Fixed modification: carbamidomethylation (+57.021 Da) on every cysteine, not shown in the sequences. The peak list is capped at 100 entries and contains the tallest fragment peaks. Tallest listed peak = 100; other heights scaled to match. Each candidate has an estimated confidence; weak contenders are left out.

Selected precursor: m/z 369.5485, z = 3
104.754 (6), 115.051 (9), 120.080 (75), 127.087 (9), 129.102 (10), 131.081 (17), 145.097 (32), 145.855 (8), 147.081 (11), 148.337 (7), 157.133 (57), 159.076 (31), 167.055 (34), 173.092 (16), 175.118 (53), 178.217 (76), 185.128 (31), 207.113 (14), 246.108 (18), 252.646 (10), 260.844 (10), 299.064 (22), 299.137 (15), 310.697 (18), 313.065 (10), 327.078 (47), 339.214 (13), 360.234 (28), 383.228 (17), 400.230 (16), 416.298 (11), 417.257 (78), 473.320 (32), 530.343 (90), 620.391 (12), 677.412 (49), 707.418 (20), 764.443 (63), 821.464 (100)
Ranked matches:
1) IATGSFLK(+114.04)R | 99%
Mods: a diglycine remnant of ubiquitin on K8 | Calculated monoisotopic mass: 1105.6244 Da | Share of listed intensity explained: 63% | Bonds covered: 7 of 8 | Precursor neutral mass: 1105.624 Da
Fragment ions: 175.118 y(1) | 417.257 y(2) | 530.343 y(3) | 677.412 y(4) | 339.214 y(4)^2 | 764.443 y(5) | 821.464 y(6) | 185.128 b(2) | 400.230 y(2)-17 | 157.133 a(2) | 131.081 int TG-28 | 145.097 int AT-28 | 159.076 int TG | 173.092 int AT | 246.108 int TGS | 120.080 immonium F

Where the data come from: Sample from Homo sapiens. The sample: strain: HEK293T; material: cells; extract: K-ε-GG ubiquitin remnant peptide enrichment. Protein digestion was performed with trypsin. Note that the data were acquired on Orbitrap Fusion Lumos with HCD fragmentation.